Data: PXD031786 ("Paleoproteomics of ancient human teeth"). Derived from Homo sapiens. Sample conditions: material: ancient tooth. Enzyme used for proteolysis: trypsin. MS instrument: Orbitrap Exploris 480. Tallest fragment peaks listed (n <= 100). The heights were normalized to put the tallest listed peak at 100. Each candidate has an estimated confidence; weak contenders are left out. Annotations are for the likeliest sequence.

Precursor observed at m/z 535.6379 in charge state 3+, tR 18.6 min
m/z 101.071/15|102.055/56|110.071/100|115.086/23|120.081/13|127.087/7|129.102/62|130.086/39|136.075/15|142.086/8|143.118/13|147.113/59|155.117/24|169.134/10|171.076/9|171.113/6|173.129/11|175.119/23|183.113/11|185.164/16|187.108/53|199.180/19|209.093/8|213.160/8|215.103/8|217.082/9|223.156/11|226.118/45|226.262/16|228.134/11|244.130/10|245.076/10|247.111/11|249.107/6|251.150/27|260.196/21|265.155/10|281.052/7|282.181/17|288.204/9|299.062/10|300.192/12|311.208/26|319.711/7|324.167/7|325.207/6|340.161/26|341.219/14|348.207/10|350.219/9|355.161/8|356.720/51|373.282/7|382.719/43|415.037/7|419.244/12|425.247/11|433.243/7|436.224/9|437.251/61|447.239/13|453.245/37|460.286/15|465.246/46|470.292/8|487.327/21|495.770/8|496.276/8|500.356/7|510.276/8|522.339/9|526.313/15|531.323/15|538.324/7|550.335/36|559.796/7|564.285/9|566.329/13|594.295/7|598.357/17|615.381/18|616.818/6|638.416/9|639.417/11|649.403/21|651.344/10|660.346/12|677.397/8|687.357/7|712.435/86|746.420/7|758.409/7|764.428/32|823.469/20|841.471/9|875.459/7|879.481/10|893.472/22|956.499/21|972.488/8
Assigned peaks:
immonium Q 101.07
immonium E 102.06
immonium H 110.07
y1-H2O 129.10
y1-NH3 130.09
b2-NH3^2+ 142.09
y1 147.11
int(LV-CO) 185.16
int(VD-CO) 187.11
int(LV) 213.16
int(VD) 215.10
int(DE-CO) 217.08
int(HL-CO) 223.16
int(PQ) 226.12
int(NL) 228.13
int(DE) 245.08
int(HL) 251.15
y2 260.20
b2-H2O 282.18
b2 300.19
int(K[+58.0055]H) 324.17
b5^2+ 325.21
int(PQN) 340.16
int(NLI) 341.22
y6-NH3^2+ 348.21
int(HLV) 350.22
int(EPQ) 355.16
y6^2+ 356.72
y3 373.28
b6^2+ 382.72
b3-H2O 419.24
b3 437.25
b7^2+ 447.24
int(PQNL) 453.25
int(HLVD) 465.25
y4-NH3 470.29
y4 487.33
b8^2+ 495.77
a4 522.34
b4 550.34
b9^2+ 559.80
int(PQNLI) 566.33
y5-NH3 598.36
y5 615.38
b10^2+ 616.82
b5 649.40
y6 712.44
y12^2+ 746.42
b6 764.43
y7-H2O 823.47
y7 841.47
b7-H2O 875.46
b7 893.47
y8 956.50
Likeliest peptide: LK[+58.0055]HLVDEPQNLIK
Assignment confidence: 0.70